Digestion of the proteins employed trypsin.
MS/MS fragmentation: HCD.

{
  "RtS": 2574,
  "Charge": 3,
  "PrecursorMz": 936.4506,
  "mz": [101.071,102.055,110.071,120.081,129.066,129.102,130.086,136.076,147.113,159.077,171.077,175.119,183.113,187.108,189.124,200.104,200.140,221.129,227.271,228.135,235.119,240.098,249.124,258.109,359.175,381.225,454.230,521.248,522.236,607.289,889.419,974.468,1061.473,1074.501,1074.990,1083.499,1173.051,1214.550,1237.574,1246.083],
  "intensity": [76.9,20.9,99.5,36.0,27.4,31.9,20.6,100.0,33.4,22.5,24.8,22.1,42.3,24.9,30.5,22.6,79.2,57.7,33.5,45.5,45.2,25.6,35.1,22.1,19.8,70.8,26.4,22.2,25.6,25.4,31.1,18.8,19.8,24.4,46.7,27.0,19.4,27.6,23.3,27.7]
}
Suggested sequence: QVMVYTHDSIGLGEDGPTHQPVEQVA - 0.90
Mass error: +2.4 ppm; Bonds covered: 6 of 25; Cleavage: one end was not made by the enzyme; Residues the ladder does not order: Q1-V2, V4-S9, I10-Q20, P21-E23, V25-A26
Marked peaks: 101.071 (a1), 102.055 (imm. E), 110.071 (imm. H), 136.076 (imm. Y), 189.124 (y2), 200.140 (a2), 228.135 (b2), 240.098 (int. EQ-H2O), 258.109 (int. EQ), 359.175 (b3), 454.230 (int. QPVE), 522.236 (b9-H2O++), 607.289 (b11-H2O++), 1061.473 (b9), 1074.501 (b20-H2O++), 1074.990 (b20-NH3++), 1083.499 (b20++), 1173.051 (b22-NH3++), 1214.550 (b11-NH3), 1237.574 (b23-NH3++), 1246.083 (b23++)